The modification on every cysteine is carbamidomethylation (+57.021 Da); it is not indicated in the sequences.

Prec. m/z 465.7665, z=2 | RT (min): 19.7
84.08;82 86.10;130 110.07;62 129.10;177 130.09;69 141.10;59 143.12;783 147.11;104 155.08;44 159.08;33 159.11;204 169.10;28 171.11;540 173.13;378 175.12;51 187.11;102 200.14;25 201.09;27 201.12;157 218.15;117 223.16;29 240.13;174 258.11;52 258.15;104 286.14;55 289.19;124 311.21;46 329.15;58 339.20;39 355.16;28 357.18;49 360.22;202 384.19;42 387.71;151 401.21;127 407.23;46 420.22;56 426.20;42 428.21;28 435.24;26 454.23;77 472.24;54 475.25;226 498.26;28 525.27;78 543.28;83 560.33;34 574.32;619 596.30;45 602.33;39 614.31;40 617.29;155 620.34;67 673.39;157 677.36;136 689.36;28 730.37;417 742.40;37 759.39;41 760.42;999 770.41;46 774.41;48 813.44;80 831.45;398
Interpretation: VASVVDAAAK (confidence 99%)
Modified residues: none | Calculated monoisotopic mass: 929.5182 Da | Precursor error: +0.3 ppm | Share of listed intensity explained: 68% | Bonds covered: 9 of 9 | Species: Toxoplasma gondii
Ions assigned:
mz,ion
147.11,y1 +K
218.15,y2 +A
289.19,y3 +A
360.22,y4 +A
475.25,y5 +D
574.32,y6 +V
673.39,y7 +V
760.42,y8 +S
831.45,y9 +A
171.11,b2 +VA
258.15,b3 +S
129.10,y1-H2O
130.09,y1-NH3
200.14,y2-H2O
201.12,y2-NH3
813.44,y9-H2O
407.23,y9-H2O^2+
240.13,b3-H2O
339.20,b4-H2O
143.12,a2
159.08,internal AS
159.11,internal SV-CO
169.10,internal SV-H2O
187.11,internal SV
258.11,internal DAA
286.14,internal VDA
329.15,internal DAAA
357.18,internal VDAA
84.08,Imm-K-NH3

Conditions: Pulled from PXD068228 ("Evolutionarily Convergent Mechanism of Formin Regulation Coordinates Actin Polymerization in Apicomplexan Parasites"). Source organism: Toxoplasma gondii ME49. Experimental condition: strain: ME49; extract: in-gel tryptic digest. Enzymatic digestion was performed using trypsin. MS/MS acquired on Orbitrap Eclipse.